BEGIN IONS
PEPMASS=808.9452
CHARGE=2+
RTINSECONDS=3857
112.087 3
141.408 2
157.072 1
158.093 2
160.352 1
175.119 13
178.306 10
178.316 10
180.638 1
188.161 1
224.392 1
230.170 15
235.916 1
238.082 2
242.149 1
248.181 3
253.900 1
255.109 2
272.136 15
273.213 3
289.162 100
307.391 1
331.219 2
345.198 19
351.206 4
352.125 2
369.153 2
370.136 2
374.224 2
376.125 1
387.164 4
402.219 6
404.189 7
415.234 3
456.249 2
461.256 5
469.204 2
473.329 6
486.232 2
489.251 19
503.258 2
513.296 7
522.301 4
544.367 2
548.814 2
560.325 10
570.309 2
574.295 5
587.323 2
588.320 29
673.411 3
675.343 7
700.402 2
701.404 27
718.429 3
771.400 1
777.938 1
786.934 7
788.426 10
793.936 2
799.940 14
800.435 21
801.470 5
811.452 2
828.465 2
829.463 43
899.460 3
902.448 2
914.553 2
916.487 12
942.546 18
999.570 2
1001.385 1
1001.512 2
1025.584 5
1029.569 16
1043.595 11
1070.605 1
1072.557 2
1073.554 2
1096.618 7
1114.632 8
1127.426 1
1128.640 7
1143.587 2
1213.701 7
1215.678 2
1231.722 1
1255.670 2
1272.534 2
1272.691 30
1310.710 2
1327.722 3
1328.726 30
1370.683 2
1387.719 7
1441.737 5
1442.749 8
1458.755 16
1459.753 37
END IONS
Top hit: (tmt)-DGSVLQLTAVDNR
Match confidence: firm, 99%
Monoisotopic mass: 1615.8732 Da
Bonds covered: 12 of 12
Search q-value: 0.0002
Precursor neutral mass: 1615.876 Da
Explained peaks:
m/z 112.087: immonium R-NH3
m/z 158.093: y1-NH3
m/z 175.119: y1
m/z 230.170: intact tag
m/z 242.149: int LQ
m/z 272.136: y2-NH3
m/z 289.162: y2
m/z 345.198: b1
m/z 374.224: a2
m/z 387.164: y3-NH3
m/z 402.219: b2
m/z 404.189: y3
m/z 461.256: a3
m/z 486.232: y4-NH3
m/z 489.251: b3
m/z 503.258: y4
m/z 560.325: a4
m/z 570.309: b4-H2O
m/z 574.295: y5
m/z 588.320: b4
m/z 673.411: a5
m/z 675.343: y6
m/z 701.404: b5
m/z 771.400: y7-NH3
m/z 788.426: y7
m/z 799.940: parent-H2O²⁺
m/z 800.435: parent-NH3²⁺
m/z 801.470: a6
m/z 811.452: b6-H2O
m/z 829.463: b6
m/z 899.460: y8-NH3
m/z 914.553: a7
m/z 916.487: y8
m/z 942.546: b7
m/z 1025.584: b8-H2O
m/z 1029.569: y9
m/z 1043.595: b8
m/z 1096.618: b9-H2O
m/z 1114.632: b9
m/z 1128.640: y10
m/z 1213.701: b10
m/z 1215.678: y11
m/z 1255.670: y12-NH3
m/z 1272.691: y12
m/z 1310.710: b11-H2O
m/z 1328.726: b11

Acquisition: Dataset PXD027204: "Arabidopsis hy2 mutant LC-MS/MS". Organism: Arabidopsis thaliana. Recorded for this sample: strain: Col-4; material: seedlings; genotype: wild type; medium: half-strength Murashige and Skoog, 1% sucrose, agar; fraction: 5. Peptides were produced with trypsin as the protease. Instrument: Orbitrap Fusion Lumos (fragmentation by HCD).